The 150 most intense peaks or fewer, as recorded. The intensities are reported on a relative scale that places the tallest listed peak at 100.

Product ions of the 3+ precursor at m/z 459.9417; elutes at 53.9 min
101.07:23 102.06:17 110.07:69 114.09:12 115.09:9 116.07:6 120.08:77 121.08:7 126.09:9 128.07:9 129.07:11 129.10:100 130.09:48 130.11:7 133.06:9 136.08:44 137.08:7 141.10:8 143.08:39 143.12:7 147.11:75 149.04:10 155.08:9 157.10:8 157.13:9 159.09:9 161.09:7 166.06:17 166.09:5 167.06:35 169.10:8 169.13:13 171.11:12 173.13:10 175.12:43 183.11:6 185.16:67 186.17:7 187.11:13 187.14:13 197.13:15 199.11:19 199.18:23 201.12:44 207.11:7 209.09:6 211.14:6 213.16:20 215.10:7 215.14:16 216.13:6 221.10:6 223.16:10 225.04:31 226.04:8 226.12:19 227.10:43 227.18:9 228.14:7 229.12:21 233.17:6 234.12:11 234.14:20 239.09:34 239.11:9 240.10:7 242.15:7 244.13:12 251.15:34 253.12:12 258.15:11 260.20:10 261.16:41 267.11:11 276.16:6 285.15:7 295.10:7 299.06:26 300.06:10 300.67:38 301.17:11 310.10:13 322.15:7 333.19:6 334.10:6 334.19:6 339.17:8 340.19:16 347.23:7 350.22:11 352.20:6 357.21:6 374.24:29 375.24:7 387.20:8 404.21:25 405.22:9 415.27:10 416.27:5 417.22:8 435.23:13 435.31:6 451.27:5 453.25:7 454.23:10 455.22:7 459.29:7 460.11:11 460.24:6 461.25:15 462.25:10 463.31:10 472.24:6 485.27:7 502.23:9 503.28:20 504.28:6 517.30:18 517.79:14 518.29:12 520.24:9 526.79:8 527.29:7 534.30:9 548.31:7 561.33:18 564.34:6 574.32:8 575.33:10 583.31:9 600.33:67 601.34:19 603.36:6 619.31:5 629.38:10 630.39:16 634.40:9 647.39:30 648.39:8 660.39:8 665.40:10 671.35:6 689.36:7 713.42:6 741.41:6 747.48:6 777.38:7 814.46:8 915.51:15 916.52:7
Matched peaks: y1 +K at 147.11 | y2 +N at 261.16 | y3 +L at 374.24 | y4 +E at 503.28 | y5 +P at 600.33 | y5²⁺ at 300.67 | y6 +L at 713.42 | y6²⁺ at 357.21 | y7 +T at 814.46 | y8 +T at 915.51 | y9²⁺ +H at 526.79 | b2 +LV at 213.16 | b4 +IH at 463.31 | b6 +TT at 665.40 | y1-H2O at 129.10 | y1-NH3 at 130.09 | y2-NH3 at 244.13 | y4-H2O at 485.27 | y5-NH3 at 583.31 | y9-H2O²⁺ at 517.79 | y10-H2O²⁺ at 574.32 | b6-H2O at 647.39 | a2 at 185.16 | a4 at 435.31 | int. IHT-H2O at 334.19 | int. LPE at 340.19 | int. VIH at 350.22 | int. IHT at 352.20 | int. IHTT at 453.25 | int. PELN at 454.23 | immonium E at 102.06 | immonium H at 110.07 | y1-H2O iso1 at 130.11 | a2 iso1 at 186.17 | y5²⁺ iso1 at 301.17 | y3 iso1 at 375.24 | y4 iso1 at 504.28 | y9-H2O²⁺ iso1 at 518.29 | y9²⁺ iso1 at 527.29 | y5 iso1 at 601.34 | b6-H2O iso1 at 648.39 | y8 iso1 at 916.52
Suggested sequence: LVIHTTLPELNK
Confidence in the match: 99%
Mods: none
Elemental formula: C63H108N16O18
Calculated monoisotopic mass: 1376.8028 Da
Precursor mass error: +0.4 ppm
Share of listed intensity explained: 39%
Backbone bonds with an ion: 10 of 11
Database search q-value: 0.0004
Termini: one end was not made by the enzyme
Order not fixed by the main ion series: L1-V2

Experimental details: The biological source of the sample is Drosophila melanogaster. Proteolysis: trypsin. Instrument: Q Exactive, HCD.